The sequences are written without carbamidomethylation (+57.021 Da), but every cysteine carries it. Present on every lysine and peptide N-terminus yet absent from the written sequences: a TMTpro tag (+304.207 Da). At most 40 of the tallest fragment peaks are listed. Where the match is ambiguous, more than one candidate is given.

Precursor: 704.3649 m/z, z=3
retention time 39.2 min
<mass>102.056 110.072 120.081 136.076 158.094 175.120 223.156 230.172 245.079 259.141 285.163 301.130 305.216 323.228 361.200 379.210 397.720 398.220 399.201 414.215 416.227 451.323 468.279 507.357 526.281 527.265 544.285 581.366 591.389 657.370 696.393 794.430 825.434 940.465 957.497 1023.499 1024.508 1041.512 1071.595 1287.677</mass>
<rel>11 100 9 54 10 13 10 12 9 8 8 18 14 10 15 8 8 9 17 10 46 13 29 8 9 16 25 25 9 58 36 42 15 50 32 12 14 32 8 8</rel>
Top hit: YLDEDTIYHLQPSGR
Confidence: 99%
Theoretical neutral mass: 2110.0656 Da | Precursor error: +3.5 ppm | Share of listed intensity explained: 86% | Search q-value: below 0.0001 | Taxon: Mus musculus | Precursor neutral mass: 2110.073 Da | Order not fixed by the main ion series: P12-G14
Matched peaks: {"H immonium": 110.072, "y6": 657.370, "Y immonium": 136.076, "b5": 940.465, "y4": 416.227, "y7": 794.430, "b3": 696.393, "b6": 1041.512, "y8": 957.497, "b1": 468.279, "y5": 544.285, "b2": 581.366, "int YH": 301.130, "y4-NH3": 399.201, "y5-NH3": 527.265, "b4": 825.434, "b6-H2O isotope": 1024.508, "intact tag": 305.216, "y1": 175.120, "b6-H2O": 1023.499, "E immonium": 102.056, "int IYH": 414.215, "y1-NH3": 158.094, "y5-H2O": 526.281, "int DE": 245.079, "y4-H2O": 398.220, "y7 2+": 397.720, "int HLQ": 379.210}

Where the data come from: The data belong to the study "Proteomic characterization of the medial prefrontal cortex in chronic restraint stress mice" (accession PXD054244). The origin of the sample is Mus musculus. Recorded for this sample: material: medial prefrontal cortex. The digesting enzyme was trypsin. Mass spectrometer used: Orbitrap Fusion Lumos.